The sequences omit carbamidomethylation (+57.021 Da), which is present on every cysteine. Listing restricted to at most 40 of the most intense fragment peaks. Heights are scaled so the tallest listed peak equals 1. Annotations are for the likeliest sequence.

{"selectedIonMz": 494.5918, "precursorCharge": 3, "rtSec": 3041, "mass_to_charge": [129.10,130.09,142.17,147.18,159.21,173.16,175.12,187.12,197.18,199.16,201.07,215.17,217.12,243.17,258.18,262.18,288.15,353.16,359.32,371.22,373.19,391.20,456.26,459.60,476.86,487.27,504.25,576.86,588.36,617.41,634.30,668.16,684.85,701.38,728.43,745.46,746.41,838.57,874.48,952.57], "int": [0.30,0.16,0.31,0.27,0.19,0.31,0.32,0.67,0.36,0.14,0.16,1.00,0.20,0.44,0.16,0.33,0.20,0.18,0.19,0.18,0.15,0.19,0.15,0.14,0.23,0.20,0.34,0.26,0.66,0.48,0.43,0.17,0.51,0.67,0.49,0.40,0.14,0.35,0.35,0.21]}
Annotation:
175.12 → y1
288.15 → y2
359.32 → y3
487.27 → y4
588.36 → y5
701.38 → y6
838.57 → y7
952.57 → y8
476.86 → y8++
576.86 → y10++
634.30 → y11++
684.85 → y12++
215.17 → b2
201.07 → b4++
391.20 → b7++
197.18 → b2-H2O
187.12 → a2
373.19 → a4
Match: ITDAENHLTQAIR
P(correct): 99%
Also possible: none
Modified residues: none
Monoisotopic mass: 1480.7634 Da
Precursor mass error: -6.6 ppm
Cleavages seen: 12 of 12
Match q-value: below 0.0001
From protein: Uncharacterized protein (AB1Y20_018625, A0AB34JNS2)
Observed mass: 1480.754 Da
Residues whose order the peaks leave open: none

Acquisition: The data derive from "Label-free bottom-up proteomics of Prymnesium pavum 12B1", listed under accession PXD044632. Organism: Prymnesium parvum. Experimental condition: strain: 12B1; material: lyophilized cell pellet; extract: tryptic peptides (urea/SDS lysate). The peptides come from proteins digested with trypsin. The measurements used Orbitrap Fusion as the mass spectrometer and HCD for fragmentation. Fragment m/z values are accurate only to about 0.5.